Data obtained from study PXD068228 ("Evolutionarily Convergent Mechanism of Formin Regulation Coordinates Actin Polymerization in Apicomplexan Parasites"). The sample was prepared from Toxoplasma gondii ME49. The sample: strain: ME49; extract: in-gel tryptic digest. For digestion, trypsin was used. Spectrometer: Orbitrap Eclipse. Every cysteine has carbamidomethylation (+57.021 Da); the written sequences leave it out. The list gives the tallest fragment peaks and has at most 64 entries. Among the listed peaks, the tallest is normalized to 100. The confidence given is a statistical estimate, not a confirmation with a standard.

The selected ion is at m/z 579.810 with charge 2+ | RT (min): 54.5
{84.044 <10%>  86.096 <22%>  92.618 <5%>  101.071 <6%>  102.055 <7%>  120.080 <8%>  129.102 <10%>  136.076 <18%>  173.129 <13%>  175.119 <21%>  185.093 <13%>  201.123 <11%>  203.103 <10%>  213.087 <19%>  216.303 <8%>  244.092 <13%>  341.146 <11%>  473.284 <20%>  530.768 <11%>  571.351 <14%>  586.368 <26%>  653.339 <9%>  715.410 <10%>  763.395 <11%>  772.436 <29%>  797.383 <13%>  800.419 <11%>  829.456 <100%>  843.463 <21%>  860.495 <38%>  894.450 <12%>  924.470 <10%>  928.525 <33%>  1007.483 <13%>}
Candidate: ETVGGELANLR - confident
Modifications: none
Molecular formula: C48H83N15O18
Theoretical neutral mass: 1157.6041 Da
Bonds covered: 7 of 10
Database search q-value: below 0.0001
From protein: WD domain, G-beta repeat-containing protein (TGME49_218420, S8G8T4)
Protein positions: 228-238
Observed mass: 1157.605 Da
Annotation:
{84.044 <10%>(immonium E-H2O)  86.096 <22%>(immonium L/I)  92.618 <5%>(?)  101.071 <6%>(?)  102.055 <7%>(a1)  120.080 <8%>(?)  129.102 <10%>(?)  136.076 <18%>(?)  173.129 <13%>(int TV-CO)  175.119 <21%>(y1)  185.093 <13%>(?)  201.123 <11%>(int TV)  203.103 <10%>(a2)  213.087 <19%>(b2-H2O)  216.303 <8%>(?)  244.092 <13%>(int GGE)  341.146 <11%>(?)  473.284 <20%>(y4)  530.768 <11%>(?)  571.351 <14%>(?)  586.368 <26%>(y5)  653.339 <9%>(?)  715.410 <10%>(y6)  763.395 <11%>(?)  772.436 <29%>(y7)  797.383 <13%>(?)  800.419 <11%>(?)  829.456 <100%>(y8)  843.463 <21%>(?)  860.495 <38%>(?)  894.450 <12%>(?)  924.470 <10%>(?)  928.525 <33%>(y9)  1007.483 <13%>(?)}